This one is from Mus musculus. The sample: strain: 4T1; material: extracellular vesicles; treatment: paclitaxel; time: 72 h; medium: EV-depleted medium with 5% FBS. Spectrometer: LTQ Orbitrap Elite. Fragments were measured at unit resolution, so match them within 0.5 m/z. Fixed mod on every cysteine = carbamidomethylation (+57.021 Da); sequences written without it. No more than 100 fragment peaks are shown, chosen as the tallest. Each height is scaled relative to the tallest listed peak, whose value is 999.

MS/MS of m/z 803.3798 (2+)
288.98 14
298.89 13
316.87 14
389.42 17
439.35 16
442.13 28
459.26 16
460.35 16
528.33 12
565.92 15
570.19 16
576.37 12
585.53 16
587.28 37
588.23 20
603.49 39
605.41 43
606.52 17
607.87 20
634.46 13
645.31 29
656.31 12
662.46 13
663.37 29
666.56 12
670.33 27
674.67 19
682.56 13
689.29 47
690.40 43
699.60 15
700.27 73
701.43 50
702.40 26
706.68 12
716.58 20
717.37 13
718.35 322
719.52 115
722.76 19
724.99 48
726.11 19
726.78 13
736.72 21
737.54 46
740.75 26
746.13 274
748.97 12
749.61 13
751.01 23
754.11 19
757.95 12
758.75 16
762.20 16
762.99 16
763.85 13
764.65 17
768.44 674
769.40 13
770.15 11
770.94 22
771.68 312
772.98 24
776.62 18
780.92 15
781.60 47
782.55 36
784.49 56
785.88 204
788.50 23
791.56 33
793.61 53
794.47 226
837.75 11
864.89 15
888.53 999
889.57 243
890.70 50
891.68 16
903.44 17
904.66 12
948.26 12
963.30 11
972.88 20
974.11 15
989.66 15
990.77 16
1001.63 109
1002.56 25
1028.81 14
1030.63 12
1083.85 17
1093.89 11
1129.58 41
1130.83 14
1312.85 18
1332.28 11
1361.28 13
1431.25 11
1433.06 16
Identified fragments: 663.37 y5; 791.56 y6 +Q; 888.53 y7 +P; 1001.63 y8 +I; 1129.58 y9 +K; 746.13 y12^2 +NSC; 605.41 b5; 718.35 b6 +I; 587.28 b5-18; 700.27 b6-18; 794.47 prec-18^2; 606.52 b5 13C; 719.52 b6 13C; 889.57 y7 13C
Suggested sequence: DNSCKIPQSCIQR, 99%
Precursor mass error: +3.2 ppm; Share of listed intensity explained: 47%; Backbone bonds with an ion: 6 of 12; From protein: Neutral amino acid transporter B(0) (Slc1a5, P51912); Location: 213-225; Measured neutral mass: 1604.745 Da; Stretches of unproven order: N2-C4, S9-R13